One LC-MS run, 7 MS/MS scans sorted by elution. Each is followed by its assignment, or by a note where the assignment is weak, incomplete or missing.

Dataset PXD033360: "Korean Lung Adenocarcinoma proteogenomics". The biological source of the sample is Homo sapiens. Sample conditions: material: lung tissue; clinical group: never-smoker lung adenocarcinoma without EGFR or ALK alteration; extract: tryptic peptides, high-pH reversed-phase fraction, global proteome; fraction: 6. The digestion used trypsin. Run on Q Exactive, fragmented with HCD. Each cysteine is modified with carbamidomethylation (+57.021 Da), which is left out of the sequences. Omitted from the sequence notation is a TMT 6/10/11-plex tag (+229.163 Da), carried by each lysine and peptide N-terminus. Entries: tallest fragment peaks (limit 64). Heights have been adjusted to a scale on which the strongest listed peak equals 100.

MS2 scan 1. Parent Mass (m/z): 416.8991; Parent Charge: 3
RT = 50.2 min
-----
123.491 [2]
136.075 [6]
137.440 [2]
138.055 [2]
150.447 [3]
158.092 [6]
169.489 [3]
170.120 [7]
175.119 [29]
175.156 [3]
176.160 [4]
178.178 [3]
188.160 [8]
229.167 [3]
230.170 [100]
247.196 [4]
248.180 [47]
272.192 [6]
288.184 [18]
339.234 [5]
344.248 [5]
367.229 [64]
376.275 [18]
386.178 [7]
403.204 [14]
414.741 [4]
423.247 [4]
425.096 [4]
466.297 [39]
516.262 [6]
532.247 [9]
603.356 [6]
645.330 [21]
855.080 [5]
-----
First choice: HVHLENNR isolated at M+1
Match confidence: 0.99
Marked peaks:
-----
123.491 [2] (?)
136.075 [6] (?)
137.440 [2] (?)
138.055 [2] (?)
150.447 [3] (?)
158.092 [6] (y1-NH3+)
169.489 [3] (?)
170.120 [7] (?)
175.119 [29] (y1+)
175.156 [3] (?)
176.160 [4] (?)
178.178 [3] (?)
188.160 [8] (?)
229.167 [3] (?)
230.170 [100] (intact tag)
247.196 [4] (?)
248.180 [47] (?)
272.192 [6] (?)
288.184 [18] (?)
339.234 [5] (a1+)
344.248 [5] (?)
367.229 [64] (b1+)
376.275 [18] (?)
386.178 [7] (y3-NH3+)
403.204 [14] (y3+)
414.741 [4] (?)
423.247 [4] (b5++)
425.096 [4] (?)
466.297 [39] (b2+)
516.262 [6] (?)
532.247 [9] (y4+)
603.356 [6] (b3+)
645.330 [21] (y5+)
855.080 [5] (?)
-----

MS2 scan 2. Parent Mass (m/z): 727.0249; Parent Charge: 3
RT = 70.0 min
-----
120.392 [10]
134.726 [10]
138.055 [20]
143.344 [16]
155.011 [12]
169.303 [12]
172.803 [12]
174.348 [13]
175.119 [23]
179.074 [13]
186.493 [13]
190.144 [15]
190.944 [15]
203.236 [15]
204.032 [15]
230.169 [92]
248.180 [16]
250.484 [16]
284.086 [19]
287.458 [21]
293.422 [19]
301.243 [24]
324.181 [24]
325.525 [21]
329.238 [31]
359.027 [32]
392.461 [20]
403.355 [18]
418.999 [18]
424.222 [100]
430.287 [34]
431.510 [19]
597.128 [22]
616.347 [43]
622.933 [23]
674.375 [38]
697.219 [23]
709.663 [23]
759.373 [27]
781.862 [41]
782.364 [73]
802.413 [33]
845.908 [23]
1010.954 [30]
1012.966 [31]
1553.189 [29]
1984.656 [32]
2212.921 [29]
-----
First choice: VTADGEQTGQDAERTNTR isolated at M+1
Match confidence: 0.90
Marked peaks:
-----
120.392 [10] (?)
134.726 [10] (?)
138.055 [20] (?)
143.344 [16] (?)
155.011 [12] (?)
169.303 [12] (?)
172.803 [12] (?)
174.348 [13] (?)
175.119 [23] (y1+)
179.074 [13] (?)
186.493 [13] (?)
190.144 [15] (?)
190.944 [15] (?)
203.236 [15] (?)
204.032 [15] (?)
230.169 [92] (intact tag)
248.180 [16] (?)
250.484 [16] (?)
284.086 [19] (?)
287.458 [21] (?)
293.422 [19] (?)
301.243 [24] (a1+)
324.181 [24] (y5++)
325.525 [21] (?)
329.238 [31] (b1+)
359.027 [32] (?)
392.461 [20] (?)
403.355 [18] (?)
418.999 [18] (?)
424.222 [100] (y7++)
430.287 [34] (b2+)
431.510 [19] (?)
597.128 [22] (?)
616.347 [43] (b4+)
622.933 [23] (?)
674.375 [38] (?)
697.219 [23] (?)
709.663 [23] (?)
759.373 [27] (y6-NH3+)
781.862 [41] (y14++)
782.364 [73] (y14++ iso1)
802.413 [33] (b6+)
845.908 [23] (?)
1010.954 [30] (?)
1012.966 [31] (?)
1553.189 [29] (?)
1984.656 [32] (?)
2212.921 [29] (?)
-----

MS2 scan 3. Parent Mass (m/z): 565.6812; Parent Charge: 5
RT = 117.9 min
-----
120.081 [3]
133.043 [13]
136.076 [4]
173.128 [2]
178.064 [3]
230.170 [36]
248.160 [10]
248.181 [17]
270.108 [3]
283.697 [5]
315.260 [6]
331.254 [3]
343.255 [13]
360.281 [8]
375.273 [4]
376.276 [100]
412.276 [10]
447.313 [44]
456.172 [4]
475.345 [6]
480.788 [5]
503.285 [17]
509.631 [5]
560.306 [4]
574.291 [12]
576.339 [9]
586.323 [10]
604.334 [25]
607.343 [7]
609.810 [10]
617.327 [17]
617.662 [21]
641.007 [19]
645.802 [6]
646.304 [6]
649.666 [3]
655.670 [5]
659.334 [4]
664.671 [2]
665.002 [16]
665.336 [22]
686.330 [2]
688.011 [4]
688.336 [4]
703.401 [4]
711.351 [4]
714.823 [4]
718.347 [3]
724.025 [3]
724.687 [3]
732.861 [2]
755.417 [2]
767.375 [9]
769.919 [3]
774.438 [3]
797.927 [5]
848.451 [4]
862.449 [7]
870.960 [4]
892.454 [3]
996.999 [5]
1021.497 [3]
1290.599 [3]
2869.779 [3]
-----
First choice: LCTVATLRETYGEM(+15.99)ADCCAK isolated at M+1
Match confidence: 0.90
Marked peaks:
-----
120.081 [3] (?)
133.043 [13] (immonium C(cam))
136.076 [4] (immonium Y)
173.128 [2] (?)
178.064 [3] (?)
230.170 [36] (intact tag)
248.160 [10] (?)
248.181 [17] (?)
270.108 [3] (?)
283.697 [5] (?)
315.260 [6] (a1+)
331.254 [3] (?)
343.255 [13] (b1+)
360.281 [8] (?)
375.273 [4] (?)
376.276 [100] (y1+)
412.276 [10] (?)
447.313 [44] (y2+)
456.172 [4] (?)
475.345 [6] (?)
480.788 [5] (?)
503.285 [17] (b2+)
509.631 [5] (?)
560.306 [4] (?)
574.291 [12] (?)
576.339 [9] (a3+)
586.323 [10] (b3-H2O+)
604.334 [25] (b3+)
607.343 [7] (y3+)
609.810 [10] (?)
617.327 [17] (?)
617.662 [21] (?)
641.007 [19] (?)
645.802 [6] (?)
646.304 [6] (?)
649.666 [3] (?)
655.670 [5] (?)
659.334 [4] (?)
664.671 [2] (?)
665.002 [16] (?)
665.336 [22] (?)
686.330 [2] (?)
688.011 [4] (?)
688.336 [4] (?)
703.401 [4] (b4+)
711.351 [4] (?)
714.823 [4] (?)
718.347 [3] (?)
724.025 [3] (?)
724.687 [3] (?)
732.861 [2] (?)
755.417 [2] (?)
767.375 [9] (y4+)
769.919 [3] (?)
774.438 [3] (b5+)
797.927 [5] (b12++)
848.451 [4] (?)
862.449 [7] (b13++)
870.960 [4] (?)
892.454 [3] (?)
996.999 [5] (?)
1021.497 [3] (?)
1290.599 [3] (?)
2869.779 [3] (?)
-----

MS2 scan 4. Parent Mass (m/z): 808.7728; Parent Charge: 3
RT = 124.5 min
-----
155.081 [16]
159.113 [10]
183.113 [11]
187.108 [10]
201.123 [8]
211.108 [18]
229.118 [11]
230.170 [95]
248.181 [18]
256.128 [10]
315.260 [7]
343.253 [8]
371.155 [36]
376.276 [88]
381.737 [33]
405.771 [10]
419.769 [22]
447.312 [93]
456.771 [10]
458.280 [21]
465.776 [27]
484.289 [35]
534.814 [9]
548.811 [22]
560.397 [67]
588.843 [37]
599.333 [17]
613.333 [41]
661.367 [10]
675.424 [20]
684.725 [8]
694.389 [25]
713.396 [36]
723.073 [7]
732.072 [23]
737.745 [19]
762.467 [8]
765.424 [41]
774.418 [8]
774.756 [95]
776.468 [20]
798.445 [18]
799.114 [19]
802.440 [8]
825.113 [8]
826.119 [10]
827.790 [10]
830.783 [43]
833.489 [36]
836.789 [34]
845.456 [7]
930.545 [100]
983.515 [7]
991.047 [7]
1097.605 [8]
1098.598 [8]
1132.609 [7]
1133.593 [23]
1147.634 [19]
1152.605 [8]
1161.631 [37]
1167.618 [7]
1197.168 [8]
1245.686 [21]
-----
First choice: IDSATGAVSTDSVLDRETK isolated at M+1
Match confidence: 0.70
Marked peaks:
-----
155.081 [16] (?)
159.113 [10] (?)
183.113 [11] (?)
187.108 [10] (?)
201.123 [8] (?)
211.108 [18] (?)
229.118 [11] (?)
230.170 [95] (intact tag)
248.181 [18] (?)
256.128 [10] (?)
315.260 [7] (a1+)
343.253 [8] (b1+)
371.155 [36] (?)
376.276 [88] (y1+)
381.737 [33] (y4++)
405.771 [10] (?)
419.769 [22] (?)
447.312 [93] (?)
456.771 [10] (?)
458.280 [21] (b2+)
465.776 [27] (?)
484.289 [35] (?)
534.814 [9] (?)
548.811 [22] (?)
560.397 [67] (?)
588.843 [37] (y8++)
599.333 [17] (?)
613.333 [41] (?)
661.367 [10] (?)
675.424 [20] (?)
684.725 [8] (?)
694.389 [25] (?)
713.396 [36] (?)
723.073 [7] (?)
732.072 [23] (?)
737.745 [19] (?)
762.467 [8] (y4+)
765.424 [41] (?)
774.418 [8] (b6+)
774.756 [95] (?)
776.468 [20] (?)
798.445 [18] (?)
799.114 [19] (?)
802.440 [8] (p-H2O+++)
825.113 [8] (?)
826.119 [10] (?)
827.790 [10] (?)
830.783 [43] (?)
833.489 [36] (?)
836.789 [34] (?)
845.456 [7] (b7+)
930.545 [100] (?)
983.515 [7] (y17++)
991.047 [7] (?)
1097.605 [8] (?)
1098.598 [8] (?)
1132.609 [7] (b10+)
1133.593 [23] (?)
1147.634 [19] (?)
1152.605 [8] (?)
1161.631 [37] (?)
1167.618 [7] (?)
1197.168 [8] (?)
1245.686 [21] (?)
-----

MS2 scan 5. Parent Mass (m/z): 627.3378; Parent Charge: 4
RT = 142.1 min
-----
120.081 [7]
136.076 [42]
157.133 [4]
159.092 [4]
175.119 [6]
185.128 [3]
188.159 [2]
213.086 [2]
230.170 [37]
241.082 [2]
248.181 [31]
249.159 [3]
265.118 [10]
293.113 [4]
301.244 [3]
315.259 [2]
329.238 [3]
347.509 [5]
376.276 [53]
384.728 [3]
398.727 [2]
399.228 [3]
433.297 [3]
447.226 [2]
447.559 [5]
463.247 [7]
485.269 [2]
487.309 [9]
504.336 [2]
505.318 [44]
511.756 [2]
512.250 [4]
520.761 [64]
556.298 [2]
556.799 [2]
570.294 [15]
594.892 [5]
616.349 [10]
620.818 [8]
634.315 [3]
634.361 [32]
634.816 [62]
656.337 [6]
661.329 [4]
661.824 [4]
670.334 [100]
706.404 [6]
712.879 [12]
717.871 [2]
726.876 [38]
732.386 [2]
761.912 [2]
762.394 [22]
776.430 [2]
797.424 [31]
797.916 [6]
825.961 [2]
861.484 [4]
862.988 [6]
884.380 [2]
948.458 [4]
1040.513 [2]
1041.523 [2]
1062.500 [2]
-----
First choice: RLCHEDVEALAAIYEEK isolated at M+2
Match confidence: 0.99
Marked peaks:
-----
120.081 [7] (?)
136.076 [42] (immonium Y)
157.133 [4] (internal AL-CO)
159.092 [4] (?)
175.119 [6] (?)
185.128 [3] (internal AL)
188.159 [2] (?)
213.086 [2] (?)
230.170 [37] (intact tag)
241.082 [2] (?)
248.181 [31] (?)
249.159 [3] (?)
265.118 [10] (internal YE-CO)
293.113 [4] (internal YE)
301.244 [3] (?)
315.259 [2] (?)
329.238 [3] (?)
347.509 [5] (b6+++)
376.276 [53] (y1+)
384.728 [3] (?)
398.727 [2] (b4++)
399.228 [3] (b4++ iso1)
433.297 [3] (?)
447.226 [2] (b9+++)
447.559 [5] (b9+++ iso1)
463.247 [7] (b5++)
485.269 [2] (?)
487.309 [9] (y2-H2O+)
504.336 [2] (?)
505.318 [44] (y2+)
511.756 [2] (b6-H2O++)
512.250 [4] (b6-NH3++)
520.761 [64] (b6++)
556.298 [2] (?)
556.799 [2] (?)
570.294 [15] (b7++)
594.892 [5] (?)
616.349 [10] (y3-H2O+)
620.818 [8] (?)
634.315 [3] (?)
634.361 [32] (y3+)
634.816 [62] (b8++)
656.337 [6] (?)
661.329 [4] (b9-H2O++)
661.824 [4] (b9-NH3++)
670.334 [100] (b9++)
706.404 [6] (?)
712.879 [12] (?)
717.871 [2] (b10-H2O++)
726.876 [38] (b10++)
732.386 [2] (?)
761.912 [2] (?)
762.394 [22] (b11++)
776.430 [2] (?)
797.424 [31] (y4+)
797.916 [6] (b12++)
825.961 [2] (?)
861.484 [4] (?)
862.988 [6] (?)
884.380 [2] (?)
948.458 [4] (?)
1040.513 [2] (b6+)
1041.523 [2] (b6+ iso1)
1062.500 [2] (?)
-----

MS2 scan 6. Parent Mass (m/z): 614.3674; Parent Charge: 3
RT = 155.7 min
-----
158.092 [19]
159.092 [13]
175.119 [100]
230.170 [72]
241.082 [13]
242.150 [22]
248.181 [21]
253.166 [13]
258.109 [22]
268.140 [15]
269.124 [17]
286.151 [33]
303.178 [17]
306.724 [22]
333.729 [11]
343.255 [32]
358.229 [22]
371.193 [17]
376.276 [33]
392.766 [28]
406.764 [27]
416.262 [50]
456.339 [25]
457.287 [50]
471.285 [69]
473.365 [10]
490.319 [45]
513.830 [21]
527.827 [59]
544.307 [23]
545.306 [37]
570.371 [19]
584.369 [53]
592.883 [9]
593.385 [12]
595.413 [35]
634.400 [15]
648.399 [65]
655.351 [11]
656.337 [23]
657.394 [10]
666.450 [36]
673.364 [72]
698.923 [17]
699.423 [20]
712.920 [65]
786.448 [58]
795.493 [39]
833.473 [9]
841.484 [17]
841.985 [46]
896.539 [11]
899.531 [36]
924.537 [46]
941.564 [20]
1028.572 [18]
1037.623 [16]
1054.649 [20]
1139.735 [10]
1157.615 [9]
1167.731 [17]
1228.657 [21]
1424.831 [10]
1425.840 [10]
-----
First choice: LLRAEELIQEIQR isolated at M+1
Match confidence: 0.99
Marked peaks:
-----
158.092 [19] (y1-NH3+)
159.092 [13] (?)
175.119 [100] (y1+)
230.170 [72] (intact tag)
241.082 [13] (?)
242.150 [22] (internal IQ)
248.181 [21] (?)
253.166 [13] (?)
258.109 [22] (internal QE)
268.140 [15] (?)
269.124 [17] (?)
286.151 [33] (y2-NH3+)
303.178 [17] (y2+)
306.724 [22] (b3++)
333.729 [11] (b4-NH3++)
343.255 [32] (b1+)
358.229 [22] (?)
371.193 [17] (internal IQE)
376.276 [33] (?)
392.766 [28] (?)
406.764 [27] (b5++)
416.262 [50] (y3+)
456.339 [25] (b2+)
457.287 [50] (?)
471.285 [69] (b6++)
473.365 [10] (?)
490.319 [45] (?)
513.830 [21] (?)
527.827 [59] (b7++)
544.307 [23] (?)
545.306 [37] (y4+)
570.371 [19] (?)
584.369 [53] (b8++)
592.883 [9] (?)
593.385 [12] (?)
595.413 [35] (b3-NH3+)
634.400 [15] (?)
648.399 [65] (b9++)
655.351 [11] (y5-H2O+)
656.337 [23] (y5-NH3+)
657.394 [10] (?)
666.450 [36] (b4-NH3+)
673.364 [72] (y5+)
698.923 [17] (?)
699.423 [20] (?)
712.920 [65] (b10++)
786.448 [58] (y6+)
795.493 [39] (b5-NH3+)
833.473 [9] (?)
841.484 [17] (?)
841.985 [46] (?)
896.539 [11] (?)
899.531 [36] (y7+)
924.537 [46] (b6-NH3+)
941.564 [20] (b6+)
1028.572 [18] (y8+)
1037.623 [16] (b7-NH3+)
1054.649 [20] (b7+)
1139.735 [10] (a8+)
1157.615 [9] (y9+)
1167.731 [17] (b8+)
1228.657 [21] (y10+)
1424.831 [10] (b10+)
1425.840 [10] (b10+ iso1)
-----

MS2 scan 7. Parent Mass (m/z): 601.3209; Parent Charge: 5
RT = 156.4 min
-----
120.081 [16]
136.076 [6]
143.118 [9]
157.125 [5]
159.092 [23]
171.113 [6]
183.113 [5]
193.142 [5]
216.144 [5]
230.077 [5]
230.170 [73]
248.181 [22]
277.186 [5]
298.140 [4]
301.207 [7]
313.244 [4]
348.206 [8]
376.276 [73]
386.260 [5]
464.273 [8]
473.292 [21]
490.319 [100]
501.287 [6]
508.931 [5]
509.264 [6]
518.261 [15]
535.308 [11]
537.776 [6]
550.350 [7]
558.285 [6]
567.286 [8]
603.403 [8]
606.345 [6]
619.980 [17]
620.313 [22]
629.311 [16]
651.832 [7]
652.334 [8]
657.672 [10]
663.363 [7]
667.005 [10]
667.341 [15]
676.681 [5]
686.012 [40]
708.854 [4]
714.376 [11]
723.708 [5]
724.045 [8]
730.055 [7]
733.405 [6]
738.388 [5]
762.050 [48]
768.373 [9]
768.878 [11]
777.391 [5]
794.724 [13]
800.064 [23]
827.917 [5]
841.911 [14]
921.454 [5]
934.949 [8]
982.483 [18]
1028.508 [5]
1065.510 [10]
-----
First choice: AYAAGFGDRREEFWLGLDNLNK isolated at M+2
Match confidence: 0.95
Marked peaks:
-----
120.081 [16] (immonium F)
136.076 [6] (immonium Y)
143.118 [9] (internal LG-CO)
157.125 [5] (?)
159.092 [23] (immonium W)
171.113 [6] (internal LG)
183.113 [5] (?)
193.142 [5] (?)
216.144 [5] (?)
230.077 [5] (internal DN)
230.170 [73] (intact tag)
248.181 [22] (?)
277.186 [5] (?)
298.140 [4] (?)
301.207 [7] (b1+)
313.244 [4] (?)
348.206 [8] (?)
376.276 [73] (y1+)
386.260 [5] (?)
464.273 [8] (b2+)
473.292 [21] (y2-NH3+)
490.319 [100] (y2+)
501.287 [6] (?)
508.931 [5] (?)
509.264 [6] (?)
518.261 [15] (b12+++)
535.308 [11] (b3+)
537.776 [6] (?)
550.350 [7] (?)
558.285 [6] (?)
567.286 [8] (b13+++)
603.403 [8] (y3+)
606.345 [6] (b4+)
619.980 [17] (?)
620.313 [22] (?)
629.311 [16] (b14+++)
651.832 [7] (?)
652.334 [8] (?)
657.672 [10] (?)
663.363 [7] (b5+)
667.005 [10] (b15+++)
667.341 [15] (b15+++ iso1)
676.681 [5] (?)
686.012 [40] (b16+++)
708.854 [4] (?)
714.376 [11] (?)
723.708 [5] (b17+++)
724.045 [8] (b17+++ iso1)
730.055 [7] (?)
733.405 [6] (?)
738.388 [5] (?)
762.050 [48] (b18+++)
768.373 [9] (b12-NH3++)
768.878 [11] (b12-NH3++ iso1)
777.391 [5] (?)
794.724 [13] (?)
800.064 [23] (b19+++)
827.917 [5] (?)
841.911 [14] (b13-NH3++)
921.454 [5] (?)
934.949 [8] (b14-NH3++)
982.483 [18] (b8+)
1028.508 [5] (b16++)
1065.510 [10] (?)
-----